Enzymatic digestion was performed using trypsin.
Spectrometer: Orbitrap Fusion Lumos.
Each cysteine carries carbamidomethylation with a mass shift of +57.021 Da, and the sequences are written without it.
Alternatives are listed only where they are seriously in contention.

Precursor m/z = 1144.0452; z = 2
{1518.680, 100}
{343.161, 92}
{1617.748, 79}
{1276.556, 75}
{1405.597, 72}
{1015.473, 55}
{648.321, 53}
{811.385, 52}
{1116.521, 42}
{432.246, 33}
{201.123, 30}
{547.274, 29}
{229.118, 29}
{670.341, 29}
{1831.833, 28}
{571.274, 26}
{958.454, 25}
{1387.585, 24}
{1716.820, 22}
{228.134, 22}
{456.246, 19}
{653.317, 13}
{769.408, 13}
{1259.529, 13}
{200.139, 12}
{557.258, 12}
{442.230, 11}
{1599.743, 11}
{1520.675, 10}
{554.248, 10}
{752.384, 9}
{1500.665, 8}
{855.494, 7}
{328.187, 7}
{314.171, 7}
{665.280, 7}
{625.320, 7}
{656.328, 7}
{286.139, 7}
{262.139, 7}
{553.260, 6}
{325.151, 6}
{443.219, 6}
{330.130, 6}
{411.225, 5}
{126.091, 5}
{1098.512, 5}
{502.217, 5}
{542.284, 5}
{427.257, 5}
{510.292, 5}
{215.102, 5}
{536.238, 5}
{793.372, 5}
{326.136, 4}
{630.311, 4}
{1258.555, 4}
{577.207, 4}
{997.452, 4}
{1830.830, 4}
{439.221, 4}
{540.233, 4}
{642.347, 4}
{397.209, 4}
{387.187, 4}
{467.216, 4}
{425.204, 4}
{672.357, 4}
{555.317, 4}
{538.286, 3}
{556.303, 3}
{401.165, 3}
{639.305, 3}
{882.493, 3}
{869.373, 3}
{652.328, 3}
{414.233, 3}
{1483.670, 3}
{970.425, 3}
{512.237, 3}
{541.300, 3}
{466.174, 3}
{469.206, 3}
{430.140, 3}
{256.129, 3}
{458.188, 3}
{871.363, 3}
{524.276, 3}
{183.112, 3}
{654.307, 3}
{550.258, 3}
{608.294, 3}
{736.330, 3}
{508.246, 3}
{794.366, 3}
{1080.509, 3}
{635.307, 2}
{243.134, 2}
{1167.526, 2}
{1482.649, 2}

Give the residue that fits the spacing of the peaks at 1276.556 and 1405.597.
The gap amounts to 129.041; the matching residue is glutamate (E) at residue mass 129.043.

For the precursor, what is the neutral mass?
2286.076 Da. Working: subtract the proton mass 1.00728 from the m/z, then multiply by 2.

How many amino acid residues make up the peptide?
19 residues.

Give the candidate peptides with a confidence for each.
DLNIDVVLECTGFYTDK[Acetyl]DK
Match confidence: very likely, 90%

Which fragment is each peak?
1518.68 y12 | 343.16 b3 | 1617.75 y13 | 1276.56 y10 | 1405.60 y11 | 1015.47 y8 | 648.32 y5 | 811.39 y6 | 1116.52 y9 | 432.25 y3 | 201.12 a2 | 547.27 y4 | 229.12 b2 | 670.34 b6 | 1831.83 y15 | 571.27 b5 | 958.45 y7 | 1387.59 y11-H2O | 1716.82 y14 | 228.13 int. LN | 456.25 b4 | 653.32 b6-NH3 | 769.41 b7 | 1259.53 y10-NH3 | 200.14 int. LN-CO | 442.23 int. NIDV | 1599.74 y13-H2O | 554.25 b5-NH3 | 752.38 b7-NH3 | 1500.67 y12-H2O | 328.19 int. IDV | 314.17 int. DVV | 286.14 int. DK[Acetyl] | 262.14 y2 | 553.26 b5-H2O | 325.15 b3-H2O | 126.09 imm. K(ac)-NH3 | 1098.51 y9-H2O | 502.22 int. TDK[Acetyl]D | 427.26 int. IDVV | 215.10 int. DV | 793.37 y6-H2O | 326.14 b3-NH3 | 630.31 y5-H2O | 439.22 b4-NH3 | 642.35 a6 | 387.19 int. TDK[Acetyl] | 401.17 int. DK[Acetyl]D | 882.49 b8 | 652.33 b6-H2O | 414.23 y3-H2O | 466.17 int. CTGF | 469.21 int. TGFY | 243.13 int. LE